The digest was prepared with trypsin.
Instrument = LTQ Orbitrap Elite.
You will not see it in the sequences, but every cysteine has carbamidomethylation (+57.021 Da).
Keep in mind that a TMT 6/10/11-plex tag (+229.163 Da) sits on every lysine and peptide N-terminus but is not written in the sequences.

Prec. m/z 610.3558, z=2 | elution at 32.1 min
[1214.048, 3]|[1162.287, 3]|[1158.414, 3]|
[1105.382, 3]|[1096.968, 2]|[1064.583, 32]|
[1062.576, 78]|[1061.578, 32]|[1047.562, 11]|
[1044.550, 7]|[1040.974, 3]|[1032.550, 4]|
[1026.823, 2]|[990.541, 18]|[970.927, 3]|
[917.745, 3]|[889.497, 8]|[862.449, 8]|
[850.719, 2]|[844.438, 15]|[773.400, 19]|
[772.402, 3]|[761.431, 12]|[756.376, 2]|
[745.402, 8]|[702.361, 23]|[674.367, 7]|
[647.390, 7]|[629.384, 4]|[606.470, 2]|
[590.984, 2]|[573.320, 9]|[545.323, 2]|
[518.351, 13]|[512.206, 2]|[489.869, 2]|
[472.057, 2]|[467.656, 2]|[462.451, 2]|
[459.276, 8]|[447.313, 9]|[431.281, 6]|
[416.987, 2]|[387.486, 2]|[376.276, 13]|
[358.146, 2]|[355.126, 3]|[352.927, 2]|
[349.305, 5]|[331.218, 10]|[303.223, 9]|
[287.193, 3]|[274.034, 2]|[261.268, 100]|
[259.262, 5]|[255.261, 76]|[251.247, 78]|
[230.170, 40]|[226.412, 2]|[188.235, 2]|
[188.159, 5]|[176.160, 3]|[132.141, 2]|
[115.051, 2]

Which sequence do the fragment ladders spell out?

Precursor m/z 610.3558 at 2+ works out to 1218.697 Da neutral mass.

y ions read from the C-terminal end; the starting point is water plus a proton (19.018):
y1 376.276: +357.258 = K(+229.16)
y2 447.313: +71.037 = A
y3 518.351: +71.038 = A
y4 647.390: +129.039 = E
y5 761.431: +114.041 = N
y6 889.497: +128.066 = Q
Subtract the last y ion from the whole peptide (MH+): 330.21 = T with the terminal +229.16

b-ion series, N-terminus onward, starting at 1.007 (a proton):
b1 331.218: +330.211 = T with the terminal +229.16
b2 459.276: +128.058 = Q
b3 573.320: +114.044 = N
b4 702.361: +129.041 = E
b5 773.400: +71.039 = A
b6 844.438: +71.038 = A
Gap between the last b ion and the whole peptide (MH+, less water): 357.26 = K(+229.16)

The spectrum is assigned to TQNEAAK, calculated mass 1218.697 Da.

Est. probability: 99%
Peaks accounted for: {"tag ion": 230.170, "a1": 303.223, "b1": 331.218, "y1": 376.276, "a2": 431.281, "y2": 447.313, "b2": 459.276, "y3": 518.351, "a3": 545.323, "b3": 573.320, "y4-H2O": 629.384, "y4": 647.390, "a4": 674.367, "b4": 702.361, "a5": 745.402, "b5-NH3": 756.376, "y5": 761.431, "b5": 773.400, "b6": 844.438, "y6": 889.497}